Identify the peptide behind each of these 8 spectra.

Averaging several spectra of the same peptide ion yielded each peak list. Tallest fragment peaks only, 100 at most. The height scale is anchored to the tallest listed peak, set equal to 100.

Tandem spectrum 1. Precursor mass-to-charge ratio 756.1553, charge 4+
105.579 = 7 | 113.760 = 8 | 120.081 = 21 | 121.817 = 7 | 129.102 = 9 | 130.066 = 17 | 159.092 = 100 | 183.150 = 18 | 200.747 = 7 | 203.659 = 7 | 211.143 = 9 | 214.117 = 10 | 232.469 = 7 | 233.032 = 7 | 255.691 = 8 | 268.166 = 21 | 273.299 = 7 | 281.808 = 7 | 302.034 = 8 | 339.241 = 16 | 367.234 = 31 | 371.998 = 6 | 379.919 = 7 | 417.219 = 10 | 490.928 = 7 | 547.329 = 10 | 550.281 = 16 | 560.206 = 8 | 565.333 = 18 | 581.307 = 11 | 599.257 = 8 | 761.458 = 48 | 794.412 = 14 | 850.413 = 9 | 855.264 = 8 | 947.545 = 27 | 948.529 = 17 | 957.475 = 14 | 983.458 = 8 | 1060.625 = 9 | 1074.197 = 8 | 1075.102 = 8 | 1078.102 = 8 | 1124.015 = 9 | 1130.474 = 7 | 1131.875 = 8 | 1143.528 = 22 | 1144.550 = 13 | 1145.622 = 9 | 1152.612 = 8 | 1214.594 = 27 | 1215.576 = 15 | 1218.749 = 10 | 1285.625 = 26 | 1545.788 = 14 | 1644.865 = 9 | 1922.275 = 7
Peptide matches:
- PLGVPTPVWIM[Oxidation]GIVFLAAWYMLHHTR: secure, 99%
PTMs: oxidation on M11; Intensity explained: 59%
Annotated peaks: imm. W at 159.09 | b8 at 761.46 | b4 at 367.23 | b9 at 947.55 | y9 at 1214.59 | y10 at 1285.63 | b3 at 268.17 | imm. F at 120.08 | b6 at 565.33 | a2 at 183.15 | a4 at 339.24 | y4 at 550.28 | y12 at 1545.79 | y6 at 794.41 | y7 at 957.48 | internal-PTPVW at 581.31 | internal-M[Oxidation]GIV at 417.22 | b6-H2O at 547.33 | y13 at 1644.87 | b10 at 1060.63 | b2 at 211.14

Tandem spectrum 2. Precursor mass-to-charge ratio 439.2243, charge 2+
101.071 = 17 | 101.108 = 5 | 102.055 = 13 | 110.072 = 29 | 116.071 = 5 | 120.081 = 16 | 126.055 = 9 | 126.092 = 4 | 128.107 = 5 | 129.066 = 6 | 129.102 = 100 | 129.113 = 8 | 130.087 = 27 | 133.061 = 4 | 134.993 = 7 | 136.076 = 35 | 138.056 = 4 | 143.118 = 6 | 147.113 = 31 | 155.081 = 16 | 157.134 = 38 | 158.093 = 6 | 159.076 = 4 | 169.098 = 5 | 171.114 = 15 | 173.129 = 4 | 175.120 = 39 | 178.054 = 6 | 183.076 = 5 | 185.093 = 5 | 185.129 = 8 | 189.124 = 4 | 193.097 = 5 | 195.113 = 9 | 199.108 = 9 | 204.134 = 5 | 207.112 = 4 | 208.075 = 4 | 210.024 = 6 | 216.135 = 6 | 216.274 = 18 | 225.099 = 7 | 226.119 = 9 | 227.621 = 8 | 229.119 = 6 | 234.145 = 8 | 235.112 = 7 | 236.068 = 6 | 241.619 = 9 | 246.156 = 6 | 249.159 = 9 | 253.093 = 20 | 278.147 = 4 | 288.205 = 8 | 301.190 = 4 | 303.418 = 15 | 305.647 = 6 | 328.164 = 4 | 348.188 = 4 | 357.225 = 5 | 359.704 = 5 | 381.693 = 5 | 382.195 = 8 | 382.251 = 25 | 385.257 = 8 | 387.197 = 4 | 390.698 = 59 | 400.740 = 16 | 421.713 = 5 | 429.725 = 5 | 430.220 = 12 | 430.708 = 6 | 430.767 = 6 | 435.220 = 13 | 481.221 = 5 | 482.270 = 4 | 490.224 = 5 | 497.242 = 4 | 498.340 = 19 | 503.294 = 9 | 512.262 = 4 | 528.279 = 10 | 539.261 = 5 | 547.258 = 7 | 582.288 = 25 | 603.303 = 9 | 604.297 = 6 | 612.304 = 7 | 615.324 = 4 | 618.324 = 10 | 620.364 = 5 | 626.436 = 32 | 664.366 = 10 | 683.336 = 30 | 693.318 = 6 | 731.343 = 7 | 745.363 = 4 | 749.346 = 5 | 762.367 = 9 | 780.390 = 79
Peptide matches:
- PPTFSNSK: secure, 99%
PTMs: none; Intensity explained: 38%
Annotated peaks: y1-H2O at 129.10 | y7 at 780.39 | y7^2+ at 390.70 | y1 at 147.11 | y6 at 683.34 | y1-NH3 at 130.09 | y5 at 582.29 | imm. F at 120.08 | y4 at 435.22 | precursor-H2O^2+ at 430.22 | b2 at 195.11 | y2 at 234.15 | b7 at 731.34 | internal-PTFSN at 547.26 | precursor-NH3^2+ at 430.71 | y2-H2O at 216.14 | imm. K at 101.11 | y7-H2O^2+ at 381.69 | y3 at 348.19 | b3-H2O at 278.15

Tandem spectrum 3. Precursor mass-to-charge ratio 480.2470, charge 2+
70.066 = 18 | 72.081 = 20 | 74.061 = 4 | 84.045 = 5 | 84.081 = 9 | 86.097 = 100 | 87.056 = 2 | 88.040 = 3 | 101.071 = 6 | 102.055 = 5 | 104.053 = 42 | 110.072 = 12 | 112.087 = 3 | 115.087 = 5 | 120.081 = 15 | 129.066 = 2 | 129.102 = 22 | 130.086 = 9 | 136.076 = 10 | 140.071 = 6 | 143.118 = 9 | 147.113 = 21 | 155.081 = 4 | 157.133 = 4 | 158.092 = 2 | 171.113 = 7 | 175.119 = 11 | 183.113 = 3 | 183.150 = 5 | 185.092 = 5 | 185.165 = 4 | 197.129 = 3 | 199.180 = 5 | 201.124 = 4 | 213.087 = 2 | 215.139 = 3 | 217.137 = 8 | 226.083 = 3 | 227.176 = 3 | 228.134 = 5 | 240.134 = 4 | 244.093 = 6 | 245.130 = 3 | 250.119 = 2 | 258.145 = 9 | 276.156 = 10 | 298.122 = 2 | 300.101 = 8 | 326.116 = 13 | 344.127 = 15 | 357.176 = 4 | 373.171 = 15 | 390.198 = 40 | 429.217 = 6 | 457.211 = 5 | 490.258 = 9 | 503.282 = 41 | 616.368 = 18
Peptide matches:
- Q[Gln->pyro-Glu]TMLINEK: secure, 99%
PTMs: cyclisation to pyroglutamate on Q1; Intensity explained: 71%
Annotated peaks: imm. L/I at 86.10 | imm. M at 104.05 | y4 at 503.28 | y3 at 390.20 | y1-H2O at 129.10 | y1 at 147.11 | y5 at 616.37 | y3-NH3 at 373.17 | b3 at 344.13 | b3-H2O at 326.12 | y2 at 276.16 | y2-H2O at 258.15 | y1-NH3 at 130.09 | imm. K-NH3 at 84.08 | internal-ML-CO at 217.14 | internal-NE at 244.09 | a4 at 429.22 | imm. E at 102.06 | a1 at 84.05 | internal-LI-CO at 199.18 | internal-IN at 228.13 | b4 at 457.21 | a2 at 185.09 | internal-INE at 357.18 | imm. T at 74.06 | internal-ML at 245.13 | internal-NE-H2O at 226.08 | internal-LI at 227.18 | b2 at 213.09 | imm. N at 87.06

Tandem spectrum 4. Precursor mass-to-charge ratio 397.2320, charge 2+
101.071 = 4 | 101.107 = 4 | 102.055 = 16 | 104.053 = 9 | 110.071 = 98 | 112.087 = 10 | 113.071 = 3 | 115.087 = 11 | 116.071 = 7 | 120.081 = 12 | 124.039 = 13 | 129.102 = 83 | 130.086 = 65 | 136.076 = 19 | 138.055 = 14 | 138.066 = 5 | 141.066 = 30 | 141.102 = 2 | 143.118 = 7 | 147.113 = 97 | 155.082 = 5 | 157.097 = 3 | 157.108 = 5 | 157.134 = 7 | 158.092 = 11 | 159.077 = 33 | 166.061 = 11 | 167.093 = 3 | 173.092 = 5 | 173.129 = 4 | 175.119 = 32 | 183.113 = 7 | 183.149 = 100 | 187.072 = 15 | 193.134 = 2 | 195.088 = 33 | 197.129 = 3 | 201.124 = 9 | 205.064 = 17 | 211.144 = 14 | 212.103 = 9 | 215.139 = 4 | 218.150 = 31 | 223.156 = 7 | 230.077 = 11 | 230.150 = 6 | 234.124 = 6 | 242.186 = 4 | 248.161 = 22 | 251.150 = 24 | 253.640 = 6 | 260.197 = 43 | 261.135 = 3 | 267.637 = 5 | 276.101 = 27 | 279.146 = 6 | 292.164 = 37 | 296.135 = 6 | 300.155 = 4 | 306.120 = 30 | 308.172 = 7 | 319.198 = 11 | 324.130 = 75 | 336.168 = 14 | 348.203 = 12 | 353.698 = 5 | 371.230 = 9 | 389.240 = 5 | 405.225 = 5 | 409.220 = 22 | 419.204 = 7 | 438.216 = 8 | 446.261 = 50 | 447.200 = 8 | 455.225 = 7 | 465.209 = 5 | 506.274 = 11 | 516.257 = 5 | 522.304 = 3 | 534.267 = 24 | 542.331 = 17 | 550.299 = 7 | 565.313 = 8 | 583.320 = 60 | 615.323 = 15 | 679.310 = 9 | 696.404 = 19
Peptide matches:
- PLHGEIK: secure, 99%
PTMs: none; Intensity explained: 65%
Annotated peaks: a2 at 183.15 | imm. H at 110.07 | y1 at 147.11 | y1-H2O at 129.10 | internal-HGE at 324.13 | y1-NH3 at 130.09 | y5 at 583.32 | y4 at 446.26 | y2 at 260.20 | y5^2+ at 292.16 | internal-HG at 195.09 | internal-GE-CO at 159.08 | internal-HGE-H2O at 306.12 | b5 at 534.27 | internal-LH at 251.15 | y6 at 696.40 | imm. E at 102.06 | internal-GE at 187.07 | b2 at 211.14 | b3 at 348.20 | a5 at 506.27 | y3-H2O at 371.23 | y5-H2O at 565.31 | internal-LHG at 308.17 | internal-LH-CO at 223.16 | b4 at 405.23 | b5^2+ at 267.64 | y3 at 389.24 | b5-H2O at 516.26 | y2-H2O at 242.19 | imm. K at 101.11 | internal-GEI at 300.16 | internal-HG-CO at 167.09 | b2-H2O at 193.13

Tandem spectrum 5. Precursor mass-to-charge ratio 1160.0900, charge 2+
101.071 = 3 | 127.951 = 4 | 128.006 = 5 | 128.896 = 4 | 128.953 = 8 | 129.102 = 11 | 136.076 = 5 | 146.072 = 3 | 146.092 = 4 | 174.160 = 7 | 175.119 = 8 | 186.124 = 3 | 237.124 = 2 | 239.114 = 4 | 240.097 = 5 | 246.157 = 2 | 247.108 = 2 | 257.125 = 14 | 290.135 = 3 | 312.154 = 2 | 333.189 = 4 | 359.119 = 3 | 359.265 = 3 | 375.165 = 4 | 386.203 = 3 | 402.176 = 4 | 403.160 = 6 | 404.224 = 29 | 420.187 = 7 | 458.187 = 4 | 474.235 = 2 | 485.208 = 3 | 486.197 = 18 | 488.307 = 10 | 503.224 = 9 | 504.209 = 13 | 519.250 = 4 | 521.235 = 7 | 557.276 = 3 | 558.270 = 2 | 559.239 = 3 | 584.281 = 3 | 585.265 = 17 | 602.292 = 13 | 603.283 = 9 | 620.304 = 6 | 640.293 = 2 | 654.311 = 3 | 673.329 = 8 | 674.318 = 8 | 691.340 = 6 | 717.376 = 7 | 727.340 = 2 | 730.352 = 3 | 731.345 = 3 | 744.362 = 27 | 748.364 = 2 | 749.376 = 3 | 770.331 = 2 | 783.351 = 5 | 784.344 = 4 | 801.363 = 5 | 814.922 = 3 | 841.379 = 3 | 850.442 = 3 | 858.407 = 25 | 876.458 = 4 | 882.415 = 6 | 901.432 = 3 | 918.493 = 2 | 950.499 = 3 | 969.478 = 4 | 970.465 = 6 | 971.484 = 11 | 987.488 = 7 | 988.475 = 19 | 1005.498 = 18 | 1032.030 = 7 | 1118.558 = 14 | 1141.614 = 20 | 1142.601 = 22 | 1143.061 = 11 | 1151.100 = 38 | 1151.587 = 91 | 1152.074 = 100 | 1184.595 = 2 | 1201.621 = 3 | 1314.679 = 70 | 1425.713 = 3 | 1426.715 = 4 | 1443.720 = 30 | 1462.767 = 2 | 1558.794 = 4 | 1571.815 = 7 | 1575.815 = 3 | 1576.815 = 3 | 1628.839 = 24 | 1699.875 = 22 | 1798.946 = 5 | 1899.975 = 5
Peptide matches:
- QQYTVAGKEPVFINPQDASAR: secure, 99%
PTMs: none; Intensity explained: 52%
Annotated peaks: y12 at 1314.68 | y13 at 1443.72 | y4 at 404.22 | y7 at 744.36 | y8 at 858.41 | y15 at 1628.84 | y16 at 1699.88 | b9-NH3 at 988.48 | b9 at 1005.50 | b2 at 257.13 | y10 at 1118.56 | b4-NH3 at 504.21 | b5-H2O at 602.29 | y9 at 971.48 | b5-NH3 at 603.28 | b4-H2O at 503.22 | b6-H2O at 673.33 | b6-NH3 at 674.32 | y1 at 175.12 | y19^2+ at 1032.03 | y14 at 1571.82 | b3 at 420.19 | b4 at 521.24 | b9-H2O at 987.49 | b5 at 620.30 | b3-NH3 at 403.16 | b6 at 691.34 | y17 at 1798.95 | b2-NH3 at 240.10 | imm. Y at 136.08 | y18 at 1899.98 | b2-H2O at 239.11 | b8 at 876.46 | b3-H2O at 402.18 | y3 at 333.19 | y5 at 519.25 | y13-H2O M+1 at 1426.72 | b14-NH3 at 1558.79 | y18^2+ at 950.50 | y16^2+ at 850.44 | y13-H2O at 1425.71 | y8-NH3 at 841.38 | b7-H2O at 730.35 | y15^2+ at 814.92 | b14 M+1 at 1576.82 | b11 at 1201.62 | internal-AGKE at 386.20 | internal-GK at 186.12 | b14 at 1575.82 | a1 at 101.07 | b11-NH3 at 1184.60 | y7-NH3 at 727.34 | y2 at 246.16 | b7 at 748.36

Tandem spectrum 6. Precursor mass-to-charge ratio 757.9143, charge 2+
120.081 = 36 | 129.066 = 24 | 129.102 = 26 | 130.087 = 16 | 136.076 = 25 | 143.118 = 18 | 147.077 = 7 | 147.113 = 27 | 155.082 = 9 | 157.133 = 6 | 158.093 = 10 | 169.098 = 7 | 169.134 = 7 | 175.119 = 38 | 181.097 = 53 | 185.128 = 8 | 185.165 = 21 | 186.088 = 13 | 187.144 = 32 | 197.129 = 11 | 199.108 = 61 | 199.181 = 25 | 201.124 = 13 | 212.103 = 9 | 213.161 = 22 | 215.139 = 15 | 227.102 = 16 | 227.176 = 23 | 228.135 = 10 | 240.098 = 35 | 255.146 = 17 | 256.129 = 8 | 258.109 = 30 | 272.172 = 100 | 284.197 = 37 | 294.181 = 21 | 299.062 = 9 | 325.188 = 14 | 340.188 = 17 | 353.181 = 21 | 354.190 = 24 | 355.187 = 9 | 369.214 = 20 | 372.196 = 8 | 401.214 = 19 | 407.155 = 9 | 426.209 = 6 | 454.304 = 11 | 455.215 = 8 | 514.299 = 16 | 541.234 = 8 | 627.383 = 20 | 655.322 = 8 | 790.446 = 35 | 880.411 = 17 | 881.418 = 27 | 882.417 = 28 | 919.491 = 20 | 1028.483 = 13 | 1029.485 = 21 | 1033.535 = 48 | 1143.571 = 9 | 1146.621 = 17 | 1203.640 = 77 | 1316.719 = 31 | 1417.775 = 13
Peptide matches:
- PTIGLNEYLIEPR: secure, 99%
PTMs: none; Intensity explained: 59%
Annotated peaks: y2 at 272.17 | y10 at 1203.64 | b2 at 199.11 | b2-H2O at 181.10 | y8 at 1033.54 | y1 at 175.12 | a3 at 284.20 | y6 at 790.45 | internal-TI-CO at 187.14 | y11 at 1316.72 | internal-LI-CO at 199.18 | imm. Y at 136.08 | internal-LI at 227.18 | b3-H2O at 294.18 | b4 at 369.21 | y5 at 627.38 | y7 at 919.49 | y3 at 401.21 | internal-IEP at 340.19 | y2-NH3 at 255.15 | y9 at 1146.62 | y4 at 514.30 | internal-EP at 227.10 | internal-TI at 215.14 | y12 at 1417.78 | internal-TI-H2O at 197.13 | y1-NH3 at 158.09 | internal-LN at 228.14 | internal-NEY at 407.16

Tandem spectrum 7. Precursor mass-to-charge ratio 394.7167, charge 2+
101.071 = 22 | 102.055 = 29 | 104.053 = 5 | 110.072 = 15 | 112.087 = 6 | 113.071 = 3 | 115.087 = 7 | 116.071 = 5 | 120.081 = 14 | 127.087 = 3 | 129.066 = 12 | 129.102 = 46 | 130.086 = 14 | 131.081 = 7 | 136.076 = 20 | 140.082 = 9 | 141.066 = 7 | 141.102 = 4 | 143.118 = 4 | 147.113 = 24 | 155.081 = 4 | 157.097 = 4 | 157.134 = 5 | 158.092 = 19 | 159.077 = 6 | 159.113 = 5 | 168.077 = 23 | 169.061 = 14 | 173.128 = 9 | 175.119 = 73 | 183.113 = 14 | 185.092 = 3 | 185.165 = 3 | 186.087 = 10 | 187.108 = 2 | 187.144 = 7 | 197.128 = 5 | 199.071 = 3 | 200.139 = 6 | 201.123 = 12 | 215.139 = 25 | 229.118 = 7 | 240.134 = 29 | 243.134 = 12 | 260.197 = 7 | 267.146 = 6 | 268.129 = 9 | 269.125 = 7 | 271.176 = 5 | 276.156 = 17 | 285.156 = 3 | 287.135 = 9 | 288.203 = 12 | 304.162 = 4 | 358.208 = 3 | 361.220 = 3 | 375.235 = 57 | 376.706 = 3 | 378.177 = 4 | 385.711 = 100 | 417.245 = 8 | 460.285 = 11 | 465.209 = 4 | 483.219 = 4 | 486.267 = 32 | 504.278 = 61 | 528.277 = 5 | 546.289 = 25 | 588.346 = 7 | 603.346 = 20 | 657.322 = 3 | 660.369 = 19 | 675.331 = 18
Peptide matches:
- QGVESLR: secure, 99%
PTMs: none; Intensity explained: 60%
Annotated peaks: precursor-H2O^2+ at 385.71 | y1 at 175.12 | y4 at 504.28 | y3 at 375.24 | internal-GV-CO at 129.10 | y4-H2O at 486.27 | imm. E at 102.06 | b2-H2O at 168.08 | a1 at 101.07 | y5 at 603.35 | a2 at 158.09 | y6 at 660.37 | b2-NH3 at 169.06 | internal-SL-H2O at 183.11 | y2 at 288.20 | internal-SL at 201.12 | b2 at 186.09 | b3-NH3 at 268.13 | internal-SL-CO at 173.13 | internal-VE at 229.12 | imm. R-NH3 at 112.09 | b3-H2O at 267.15 | y2-NH3 at 271.18 | internal-GV at 157.10 | b5-H2O at 483.22 | b3 at 285.16 | y3-NH3 at 358.21

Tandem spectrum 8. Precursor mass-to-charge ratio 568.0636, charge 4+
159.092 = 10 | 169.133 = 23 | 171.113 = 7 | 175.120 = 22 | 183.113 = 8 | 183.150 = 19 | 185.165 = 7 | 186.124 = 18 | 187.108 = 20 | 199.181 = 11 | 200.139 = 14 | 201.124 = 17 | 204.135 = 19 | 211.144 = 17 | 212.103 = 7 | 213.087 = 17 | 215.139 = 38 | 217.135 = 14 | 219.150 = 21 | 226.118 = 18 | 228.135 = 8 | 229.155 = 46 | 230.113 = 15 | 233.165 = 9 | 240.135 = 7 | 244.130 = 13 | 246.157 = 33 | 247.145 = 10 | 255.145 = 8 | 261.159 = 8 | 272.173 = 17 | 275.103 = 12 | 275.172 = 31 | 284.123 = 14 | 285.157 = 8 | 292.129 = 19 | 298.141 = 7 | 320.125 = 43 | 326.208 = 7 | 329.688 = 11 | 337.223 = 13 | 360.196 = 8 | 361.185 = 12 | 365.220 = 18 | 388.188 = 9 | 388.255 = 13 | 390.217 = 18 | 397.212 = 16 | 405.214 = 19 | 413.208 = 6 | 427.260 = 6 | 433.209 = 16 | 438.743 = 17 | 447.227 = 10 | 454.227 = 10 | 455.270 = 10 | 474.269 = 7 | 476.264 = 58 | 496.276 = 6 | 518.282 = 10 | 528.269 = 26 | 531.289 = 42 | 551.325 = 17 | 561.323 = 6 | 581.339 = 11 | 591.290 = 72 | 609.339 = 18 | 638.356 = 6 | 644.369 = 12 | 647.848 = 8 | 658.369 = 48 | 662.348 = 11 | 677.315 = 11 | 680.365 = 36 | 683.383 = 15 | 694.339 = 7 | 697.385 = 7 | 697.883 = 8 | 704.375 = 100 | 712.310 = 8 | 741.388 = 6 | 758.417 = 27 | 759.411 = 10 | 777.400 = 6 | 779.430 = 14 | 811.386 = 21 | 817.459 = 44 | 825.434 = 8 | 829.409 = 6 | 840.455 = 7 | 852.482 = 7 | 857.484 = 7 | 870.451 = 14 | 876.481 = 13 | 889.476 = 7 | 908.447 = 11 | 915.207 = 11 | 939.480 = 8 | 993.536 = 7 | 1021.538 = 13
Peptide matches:
- Q[Gln->pyro-Glu]LEKDDVKLIEVPVEYIAGK: secure, 99%
PTMs: cyclisation to pyroglutamate on Q1; Intensity explained: 19%
Annotated peaks: y6 at 680.37 | y3 at 275.17 | b7 at 811.39 | y2-NH3 at 187.11 | y2 at 204.14 | y11^2+ at 609.34 | y2-H2O at 186.12 | y7^2+ at 390.22 | y5 at 551.33 | y8^2+ at 438.74 | y7 at 779.43 | y8 at 876.48 | y4 at 388.26 | y6-H2O at 662.35 | b9-NH3^2+ at 518.28 | b8 at 939.48 | b11^2+ at 647.85 | b12^2+ M+1 at 697.88 | b6 at 712.31 | b12^2+ at 697.39

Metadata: Sampled organism(s): Escherichia coli. Fragmentation was done with HCD.